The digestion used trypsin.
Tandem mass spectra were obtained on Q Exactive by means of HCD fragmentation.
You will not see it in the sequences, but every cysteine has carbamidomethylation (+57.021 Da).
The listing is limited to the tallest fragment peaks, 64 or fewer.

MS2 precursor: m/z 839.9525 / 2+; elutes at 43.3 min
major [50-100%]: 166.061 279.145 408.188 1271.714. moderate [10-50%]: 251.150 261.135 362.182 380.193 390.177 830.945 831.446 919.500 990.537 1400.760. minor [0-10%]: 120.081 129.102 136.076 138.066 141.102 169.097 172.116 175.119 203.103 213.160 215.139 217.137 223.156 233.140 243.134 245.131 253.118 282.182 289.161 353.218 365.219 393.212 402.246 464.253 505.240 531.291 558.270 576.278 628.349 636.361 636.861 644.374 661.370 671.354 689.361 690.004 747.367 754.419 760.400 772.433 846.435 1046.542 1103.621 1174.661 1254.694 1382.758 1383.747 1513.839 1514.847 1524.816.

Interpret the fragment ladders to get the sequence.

The neutral mass is 1677.890 Da for the 2+ precursor at m/z 839.9525.

For the y series, read from the C-terminus and start from water plus a proton (19.018):
y1 175.119: +156.101 = R
y2 289.161: +114.042 = N
y3 402.246: +113.085 = L/I
y4 531.291: +129.045 = E
y5 644.374: +113.083 = L/I
y6 772.433: +128.059 = Q
y7 919.500: +147.067 = F
y8 990.537: +71.037 = A
y9 1103.621: +113.084 = L/I
y10 1174.661: +71.040 = A
y11 1271.714: +97.053 = P
y12 1400.760: +129.046 = E
y13 1513.839: +113.079 = L/I
Last y -> MH+ (whole peptide): 165.06 = H with the terminal +27.99

b-ion series, N-terminus onward, starting at 1.007 (a proton):
b1 166.061: +165.054 = H with the terminal +27.99
b2 279.145: +113.084 = L/I
b3 408.188: +129.043 = E
b4 505.240: +97.052 = P
b5 576.278: +71.038 = A
b6 689.361: +113.083 = L/I
b7 760.400: +71.039 = A

The peptide in the match is (fo)-HLEPALAFQLELNR, at 1677.884 Da by calculation. The steps do not tell L from I, so the letters chosen there are not shown by the ladders.

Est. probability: 0.85
Assigned peaks: {"y(1)": 175.119, "y(2)": 289.161, "y(3)": 402.246, "y(4)": 531.291, "y(5)": 644.374, "y(6)": 772.433, "y(7)": 919.500, "y(8)": 990.537, "y(9)": 1103.621, "y(10)": 1174.661, "y(11)": 1271.714, "y(11)(2+)": 636.361, "y(12)": 1400.760, "y(13)": 1513.839, "b(1)": 166.061, "b(2)": 279.145, "b(3)": 408.188, "b(4)": 505.240, "b(5)": 576.278, "b(6)": 689.361, "b(7)": 760.400, "y(6)-H2O": 754.419, "y(11)-NH3": 1254.694, "b(2)-H2O": 261.135, "b(3)-H2O": 390.177, "b(5)-H2O": 558.270, "b(6)-H2O": 671.354, "a(1)": 138.066, "a(2)": 251.150, "a(3)": 380.193, "a(6)": 661.370, "precursor-H2O(2+)": 830.945, "internal PA-CO": 141.102, "internal PA": 169.097, "internal LE-CO": 215.139, "internal LE": 243.134, "internal PAL": 282.182, "internal PALA": 353.218, "internal PALAFQ": 628.349, "imm(F)": 120.081, "y(11)(2+) iso1": 636.861, "precursor-H2O(2+) iso1": 831.446, "y(13) iso1": 1514.847}